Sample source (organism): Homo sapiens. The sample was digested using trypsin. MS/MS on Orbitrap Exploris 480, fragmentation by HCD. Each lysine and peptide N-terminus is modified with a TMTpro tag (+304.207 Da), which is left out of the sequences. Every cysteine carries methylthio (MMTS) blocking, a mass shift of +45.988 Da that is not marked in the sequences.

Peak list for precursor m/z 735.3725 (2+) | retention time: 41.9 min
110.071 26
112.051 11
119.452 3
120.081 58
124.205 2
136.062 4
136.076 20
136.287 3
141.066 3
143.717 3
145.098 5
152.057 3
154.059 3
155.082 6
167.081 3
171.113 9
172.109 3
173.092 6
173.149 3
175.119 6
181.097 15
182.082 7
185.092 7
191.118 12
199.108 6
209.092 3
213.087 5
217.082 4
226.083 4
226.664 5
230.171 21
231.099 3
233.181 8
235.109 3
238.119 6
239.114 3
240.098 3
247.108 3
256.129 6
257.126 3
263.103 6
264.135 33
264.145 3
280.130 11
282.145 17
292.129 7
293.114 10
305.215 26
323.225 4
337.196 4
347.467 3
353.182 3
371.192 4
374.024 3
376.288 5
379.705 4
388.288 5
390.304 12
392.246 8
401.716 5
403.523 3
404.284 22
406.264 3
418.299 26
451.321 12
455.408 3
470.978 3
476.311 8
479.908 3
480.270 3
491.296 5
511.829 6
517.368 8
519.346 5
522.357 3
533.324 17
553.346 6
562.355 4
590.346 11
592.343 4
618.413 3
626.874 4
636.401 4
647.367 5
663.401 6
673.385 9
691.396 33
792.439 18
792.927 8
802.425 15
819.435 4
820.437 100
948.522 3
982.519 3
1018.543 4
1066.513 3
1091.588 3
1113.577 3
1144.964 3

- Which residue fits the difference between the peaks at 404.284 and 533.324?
  The spacing comes out at 129.040. That corresponds to glutamate (E), residue mass 129.043.

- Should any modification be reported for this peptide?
  Nope.

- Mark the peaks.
  120.081 immonium F; 263.103 y2-NH3+; 280.130 y2+; 305.215 cleaved tag; 371.192 int PTTA; 376.288 a1+; 404.284 b1+; 533.324 b2+; 562.355 a3+; 590.346 b3+; 663.401 a4+; 673.385 b4-H2O+; 691.396 b4+; 792.439 a5+; 802.425 b5-H2O+; 820.437 b5+; 1018.543 b7+

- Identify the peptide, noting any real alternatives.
  VEGTEPTTAFN
Chance of being right: 0.99
Close rivals: none

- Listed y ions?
  y2.